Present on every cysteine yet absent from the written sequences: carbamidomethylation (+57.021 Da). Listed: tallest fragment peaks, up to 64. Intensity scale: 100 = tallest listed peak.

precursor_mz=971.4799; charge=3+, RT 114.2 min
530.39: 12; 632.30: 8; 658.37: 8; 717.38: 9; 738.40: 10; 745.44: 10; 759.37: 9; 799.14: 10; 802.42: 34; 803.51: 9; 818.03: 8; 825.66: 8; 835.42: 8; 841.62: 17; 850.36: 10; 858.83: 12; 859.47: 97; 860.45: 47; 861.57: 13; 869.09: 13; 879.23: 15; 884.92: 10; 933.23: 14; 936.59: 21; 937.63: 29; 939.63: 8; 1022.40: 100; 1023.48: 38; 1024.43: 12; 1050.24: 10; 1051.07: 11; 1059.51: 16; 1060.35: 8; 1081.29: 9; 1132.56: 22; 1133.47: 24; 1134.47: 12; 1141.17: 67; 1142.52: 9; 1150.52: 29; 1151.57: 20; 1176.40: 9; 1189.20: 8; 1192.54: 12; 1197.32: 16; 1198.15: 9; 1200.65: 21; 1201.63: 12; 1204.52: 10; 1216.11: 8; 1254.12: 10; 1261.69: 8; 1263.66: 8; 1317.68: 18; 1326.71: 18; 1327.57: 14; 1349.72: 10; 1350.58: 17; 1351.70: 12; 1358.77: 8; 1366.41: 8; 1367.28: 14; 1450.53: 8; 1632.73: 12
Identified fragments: 530.39 (y4) | 658.37 (y5) | 745.44 (y6) | 802.42 (y7) | 859.47 (y8) | 1022.40 (y9) | 1150.52 (y10) | 1263.66 (y11) | 1350.58 (y12) | 869.09 (y16++) | 937.63 (y17++) | 1059.51 (y19++) | 1141.17 (y20++) | 1326.71 (y23++) | 884.92 (y23+++) | 632.30 (b5) | 1176.40 (b9) | 825.66 (b14++) | 1133.47 (y10-NH3) | 803.51 (y7 iso1) | 860.45 (y8 iso1) | 1023.48 (y9 iso1) | 1134.47 (y10-NH3 iso1) | 1151.57 (y10 iso1) | 1351.70 (y12 iso1)
Ranked matches:
1. LFEELYEDHGDTLSLQYGGSQLVHR[Label:13C(6)]: 99%
PTMs: a heavy SILAC label on R25
Precursor error: +3.3 ppm
Intensity explained: 59%
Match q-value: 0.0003
From protein: Polyphosphoinositide phosphatase (FIG4, Q92562)
Measured neutral mass: 2911.418 Da
Order not shown by the fragments: L1-F2, E3-L5, E7-D8, G10-L13, L22-R25

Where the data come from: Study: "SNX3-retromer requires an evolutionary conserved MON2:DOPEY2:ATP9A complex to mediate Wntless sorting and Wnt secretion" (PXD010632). Source organism: Homo sapiens. Sample details: strain: RPE-1; material: cell lysate; extract: GFP nanotrap immunoprecipitation; silac channels: GFP (light), GFP-SNX3 (medium), GFP-SNX12 (heavy). Enzyme used for proteolysis: trypsin. Instrument used: LTQ Orbitrap Velos. Fragmentation used: CID. MS2 resolution: low (0.5 m/z tolerance).